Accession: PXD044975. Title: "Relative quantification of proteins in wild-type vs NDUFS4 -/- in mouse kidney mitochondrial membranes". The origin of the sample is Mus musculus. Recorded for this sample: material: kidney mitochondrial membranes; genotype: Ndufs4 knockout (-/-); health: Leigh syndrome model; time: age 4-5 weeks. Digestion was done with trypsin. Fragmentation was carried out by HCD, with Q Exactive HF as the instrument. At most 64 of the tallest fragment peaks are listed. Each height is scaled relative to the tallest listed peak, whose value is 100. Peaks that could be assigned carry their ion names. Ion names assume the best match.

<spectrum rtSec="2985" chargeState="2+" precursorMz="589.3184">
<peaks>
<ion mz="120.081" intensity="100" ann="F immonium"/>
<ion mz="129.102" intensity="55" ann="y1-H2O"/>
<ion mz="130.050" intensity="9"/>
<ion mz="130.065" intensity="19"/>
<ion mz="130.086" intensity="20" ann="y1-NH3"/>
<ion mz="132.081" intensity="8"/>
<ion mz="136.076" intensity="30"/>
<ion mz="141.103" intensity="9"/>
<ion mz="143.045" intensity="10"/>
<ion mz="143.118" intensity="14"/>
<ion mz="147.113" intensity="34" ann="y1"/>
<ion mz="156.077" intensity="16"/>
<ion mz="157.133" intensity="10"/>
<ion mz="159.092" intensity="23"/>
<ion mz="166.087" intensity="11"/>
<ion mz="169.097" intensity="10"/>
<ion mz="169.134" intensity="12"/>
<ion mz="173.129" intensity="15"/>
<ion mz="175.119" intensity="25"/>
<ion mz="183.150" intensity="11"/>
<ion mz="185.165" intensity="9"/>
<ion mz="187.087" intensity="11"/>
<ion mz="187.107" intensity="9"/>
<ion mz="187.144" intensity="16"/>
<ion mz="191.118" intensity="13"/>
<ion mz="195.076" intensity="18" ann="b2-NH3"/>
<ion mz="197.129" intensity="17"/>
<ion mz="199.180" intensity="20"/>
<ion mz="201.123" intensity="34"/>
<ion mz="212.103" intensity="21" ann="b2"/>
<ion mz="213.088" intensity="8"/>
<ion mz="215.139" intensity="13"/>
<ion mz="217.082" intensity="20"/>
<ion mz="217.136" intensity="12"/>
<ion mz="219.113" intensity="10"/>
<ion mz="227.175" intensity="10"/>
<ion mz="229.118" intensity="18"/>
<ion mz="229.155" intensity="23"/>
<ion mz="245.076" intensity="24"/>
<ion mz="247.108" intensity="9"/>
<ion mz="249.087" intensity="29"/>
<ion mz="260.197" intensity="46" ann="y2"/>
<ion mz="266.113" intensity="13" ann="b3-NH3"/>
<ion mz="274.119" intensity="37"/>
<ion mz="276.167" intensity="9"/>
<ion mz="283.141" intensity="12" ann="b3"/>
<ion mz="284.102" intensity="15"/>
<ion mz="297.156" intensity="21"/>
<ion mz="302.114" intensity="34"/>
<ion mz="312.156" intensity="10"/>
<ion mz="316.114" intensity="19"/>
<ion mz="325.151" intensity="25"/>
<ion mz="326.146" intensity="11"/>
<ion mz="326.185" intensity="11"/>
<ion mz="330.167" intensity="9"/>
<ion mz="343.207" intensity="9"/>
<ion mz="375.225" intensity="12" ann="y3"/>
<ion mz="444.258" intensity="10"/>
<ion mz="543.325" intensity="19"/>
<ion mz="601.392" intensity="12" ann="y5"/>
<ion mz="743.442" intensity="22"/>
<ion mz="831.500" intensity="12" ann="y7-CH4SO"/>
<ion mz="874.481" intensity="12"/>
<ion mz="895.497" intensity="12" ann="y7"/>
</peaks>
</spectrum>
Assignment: NPAFM[Oxidation]LLDLK (confidence 0.99)
PTMs: oxidation on M5
Calculated mass: 1176.6213 Da
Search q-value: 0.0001
Protein's organism: Mus musculus
Cleavage: one end was not made by the enzyme
Residues whose order the peaks leave open: N1-P2, F4-M5